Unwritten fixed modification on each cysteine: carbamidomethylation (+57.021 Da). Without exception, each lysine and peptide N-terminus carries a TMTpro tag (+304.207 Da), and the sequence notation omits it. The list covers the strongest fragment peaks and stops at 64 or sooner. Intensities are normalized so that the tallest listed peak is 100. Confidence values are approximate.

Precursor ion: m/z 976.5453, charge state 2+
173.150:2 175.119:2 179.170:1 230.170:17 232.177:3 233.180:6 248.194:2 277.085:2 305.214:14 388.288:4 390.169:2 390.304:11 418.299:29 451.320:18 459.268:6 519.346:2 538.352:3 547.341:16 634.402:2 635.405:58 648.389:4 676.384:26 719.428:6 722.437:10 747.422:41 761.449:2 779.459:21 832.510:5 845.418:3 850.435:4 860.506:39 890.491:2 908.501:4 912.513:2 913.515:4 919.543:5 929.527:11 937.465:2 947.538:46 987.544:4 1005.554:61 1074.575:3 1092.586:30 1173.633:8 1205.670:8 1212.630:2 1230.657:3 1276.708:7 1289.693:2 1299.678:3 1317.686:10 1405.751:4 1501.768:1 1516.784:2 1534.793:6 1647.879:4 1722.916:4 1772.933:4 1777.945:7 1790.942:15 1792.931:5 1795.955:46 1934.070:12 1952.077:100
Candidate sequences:
* IEEALSPEGSPSK: 99%
Formula: C73[13C]14H144N16[15N]4O29
Monoisotopic mass: 1951.0759 Da
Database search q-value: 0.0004
Protein: Gamma-adducin-like isoform X1 (LOC103050853, A0A9F2WI48)
Residues: 132-144
Taxon: Python bivittatus
Stretches of unproven order: none
Peak identities:
305.214: intact tag
390.304: a1
418.299: b1
451.320: y1
519.346: a2
538.352: y2
547.341: b2
635.405: y3
648.389: a3
676.384: b3
719.428: a4
722.437: y4
747.422: b4
761.449: y5-H2O
779.459: y5
832.510: a5
860.506: b5
890.491: y6-H2O
908.501: y6
919.543: a6
929.527: b6-H2O
947.538: b6
987.544: y7-H2O
1005.554: y7
1074.575: y8-H2O
1092.586: y8
1173.633: b8
1205.670: y9
1230.657: b9
1276.708: y10
1289.693: a10
1299.678: b10-H2O
1317.686: b10
1405.751: y11
1501.768: b12
1516.784: y12-H2O
1534.793: y12
1952.077: parent

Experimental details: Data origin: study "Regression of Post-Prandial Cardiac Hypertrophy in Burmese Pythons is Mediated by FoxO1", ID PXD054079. Species: Python bivittatus. Experimental condition: material: heart ventricle tissue; mixed: pooled feeding timepoints (TMT multiplex). The proteins were cleaved with trypsin. Which instrument? Q Exactive HF-X. Fragments with a clear isotope pattern were recalculated as singly charged ions.